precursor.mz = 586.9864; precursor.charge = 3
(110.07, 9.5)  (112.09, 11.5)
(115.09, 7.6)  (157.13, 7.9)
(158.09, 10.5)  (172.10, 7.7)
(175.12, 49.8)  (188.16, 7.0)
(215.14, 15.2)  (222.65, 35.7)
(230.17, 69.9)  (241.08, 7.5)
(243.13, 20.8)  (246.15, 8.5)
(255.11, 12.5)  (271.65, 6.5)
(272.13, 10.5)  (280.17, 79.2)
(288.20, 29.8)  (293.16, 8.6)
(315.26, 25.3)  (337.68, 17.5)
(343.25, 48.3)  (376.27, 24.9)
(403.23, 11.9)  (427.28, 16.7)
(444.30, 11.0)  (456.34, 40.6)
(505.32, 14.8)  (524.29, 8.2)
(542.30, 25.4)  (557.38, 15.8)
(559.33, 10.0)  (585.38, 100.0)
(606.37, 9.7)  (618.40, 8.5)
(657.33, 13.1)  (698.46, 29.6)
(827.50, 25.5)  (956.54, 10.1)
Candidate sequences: {"[TMT6plex]-ILELEEEN[Deamidated]DRLR": "99%"}
Modified residues: a TMT 6/10/11-plex tag on the N-terminus and deamidation on N8 | Theoretical neutral mass: 1757.9362 Da | Error: +0.6 ppm | Matched intensity: 82% | Bonds covered: 11 of 11 | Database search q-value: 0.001 | From protein: Golgin subfamily B member 1 (GOLGB1, Q14789) | Residues: 1689-1700 | Taxon: Homo sapiens | Order not fixed by the main ion series: none
Ion assignments:
112.09  imm(R-NH3)
158.09  y1-NH3
175.12  y1
215.14  internal LE-CO
222.65  y3^2+
230.17  whole tag
243.13  internal LE
271.65  y4-NH3^2+
272.13  internal DR
280.17  y4^2+
288.20  y2
315.26  a1
337.68  y5^2+
343.25  b1
427.28  y3-NH3
444.30  y3
456.34  b2
542.30  y4-NH3
557.38  a3
559.33  y4
585.38  b3
657.33  y5-NH3
698.46  b4
827.50  b5
956.54  b6

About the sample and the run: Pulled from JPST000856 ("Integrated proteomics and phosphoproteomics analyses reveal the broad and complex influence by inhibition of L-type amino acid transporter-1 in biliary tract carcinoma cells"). Sample origin: Homo sapiens. The digesting enzyme was trypsin. Mass spectrometer used: Q Exactive.